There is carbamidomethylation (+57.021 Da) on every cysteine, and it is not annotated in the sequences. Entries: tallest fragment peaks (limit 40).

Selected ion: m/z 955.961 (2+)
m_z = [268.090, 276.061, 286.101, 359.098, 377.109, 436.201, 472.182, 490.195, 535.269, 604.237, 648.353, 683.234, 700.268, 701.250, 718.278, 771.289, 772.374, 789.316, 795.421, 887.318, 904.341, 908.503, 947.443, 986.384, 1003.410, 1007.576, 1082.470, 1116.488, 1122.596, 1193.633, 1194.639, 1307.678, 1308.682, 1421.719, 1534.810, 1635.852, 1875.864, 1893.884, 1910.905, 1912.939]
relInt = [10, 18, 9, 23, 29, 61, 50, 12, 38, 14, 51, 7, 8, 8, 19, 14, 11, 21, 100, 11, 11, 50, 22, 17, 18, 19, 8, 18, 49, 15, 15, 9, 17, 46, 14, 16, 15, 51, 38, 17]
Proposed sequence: DCTINNADVIFLVDSSK
Assignment confidence: high, 99%
PTMs: only the fixed ones; Chemical formula: C81H131N21O30S; Monoisotopic mass: 1909.9091 Da; Intensity explained: 84%; Bonds covered: 12 of 16; From protein: VWFA domain-containing protein (A0A8C9XHF1); Residues: 986-1002; Precursor neutral mass: 1909.907 Da; Stretches of unproven order: D1-C2, D14-K17
Fragment assignments: 795.421 [y7], 436.201 [y4], 648.353 [y6], 908.503 [y8], 472.182 [b4-H2O], 1122.596 [y10], 1421.719 [y13], 1910.905 [parent], 535.269 [y5], 377.109 [b3], 359.098 [b3-H2O], 947.443 [parent-NH3^2+], 789.316 [b7], 718.278 [b6], 1007.576 [y9], 1116.488 [b10], 1003.410 [b9], 276.061 [b2], 986.384 [b9-NH3], 1635.852 [y15], 1194.639 [y11 isotope], 1193.633 [y11], 604.237 [b5], 1534.810 [y14], 490.195 [b4], 887.318 [b8-NH3], 904.341 [b8], 1307.678 [y12], 700.268 [b6-H2O], 701.250 [b6-NH3]

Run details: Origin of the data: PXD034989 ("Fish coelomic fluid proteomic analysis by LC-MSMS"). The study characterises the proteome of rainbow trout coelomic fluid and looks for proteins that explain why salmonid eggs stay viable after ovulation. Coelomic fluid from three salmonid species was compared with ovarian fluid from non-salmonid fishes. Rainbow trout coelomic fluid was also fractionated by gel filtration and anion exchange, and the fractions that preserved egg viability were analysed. Enzyme used for proteolysis: trypsin. For these measurements the instrument was timsTOF Pro.